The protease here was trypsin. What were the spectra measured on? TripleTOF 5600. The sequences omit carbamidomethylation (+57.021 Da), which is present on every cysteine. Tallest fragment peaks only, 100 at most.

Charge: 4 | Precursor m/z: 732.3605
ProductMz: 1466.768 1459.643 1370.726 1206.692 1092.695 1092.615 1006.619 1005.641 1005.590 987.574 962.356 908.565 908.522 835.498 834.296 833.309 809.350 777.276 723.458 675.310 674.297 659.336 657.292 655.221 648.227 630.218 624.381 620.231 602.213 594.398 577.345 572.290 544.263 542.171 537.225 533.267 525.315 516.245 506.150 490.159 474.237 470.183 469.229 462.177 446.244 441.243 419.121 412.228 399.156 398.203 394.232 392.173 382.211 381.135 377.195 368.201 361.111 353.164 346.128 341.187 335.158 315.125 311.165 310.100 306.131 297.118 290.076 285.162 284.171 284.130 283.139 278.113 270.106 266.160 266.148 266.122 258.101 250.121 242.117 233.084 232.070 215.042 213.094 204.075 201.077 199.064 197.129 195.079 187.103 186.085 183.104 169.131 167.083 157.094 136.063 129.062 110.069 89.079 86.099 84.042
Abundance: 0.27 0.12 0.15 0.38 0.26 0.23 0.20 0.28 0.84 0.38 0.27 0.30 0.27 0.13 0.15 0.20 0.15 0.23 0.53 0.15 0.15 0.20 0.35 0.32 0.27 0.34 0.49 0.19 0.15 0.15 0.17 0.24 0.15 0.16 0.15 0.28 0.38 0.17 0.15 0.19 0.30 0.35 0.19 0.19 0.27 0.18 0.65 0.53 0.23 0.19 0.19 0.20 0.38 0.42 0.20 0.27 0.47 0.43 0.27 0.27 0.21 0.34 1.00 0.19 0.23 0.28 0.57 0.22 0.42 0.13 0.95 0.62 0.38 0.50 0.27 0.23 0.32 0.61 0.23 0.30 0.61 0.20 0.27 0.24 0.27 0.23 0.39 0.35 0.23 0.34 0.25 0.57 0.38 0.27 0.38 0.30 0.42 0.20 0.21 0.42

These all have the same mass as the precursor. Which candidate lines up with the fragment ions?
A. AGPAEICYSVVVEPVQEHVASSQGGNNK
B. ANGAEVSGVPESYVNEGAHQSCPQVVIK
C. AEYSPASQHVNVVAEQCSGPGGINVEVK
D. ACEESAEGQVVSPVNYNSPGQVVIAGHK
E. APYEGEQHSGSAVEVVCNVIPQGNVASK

It is D, ACEESAEGQVVSPVNYNSPGQVVIAGHK.

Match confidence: near certain
Ion assignments:
| m/z | ion |
|---|---|
| 110.069 | imm(H) |
| 266.122 | internal AGH |
| 266.160 | y2-H2O |
| 283.139 | internal PGQ |
| 284.171 | y2 |
| 341.187 | y3 |
| 361.111 | b3 |
| 398.203 | internal SPVN |
| 412.228 | y4 |
| 419.121 | internal CEE |
| 474.237 | internal PVNY |
| 490.159 | b4 |
| 525.315 | y5 |
| 620.231 | a6 |
| 624.381 | y6 |
| 630.218 | b6-H2O |
| 648.227 | b6 |
| 675.310 | internal PVNYNS |
| 723.458 | y7 |
| 777.276 | b7 |
| 834.296 | b8 |
| 908.522 | y9 |
| 962.356 | b9 |
| 1005.590 | y10 |
| 1092.615 | y11 |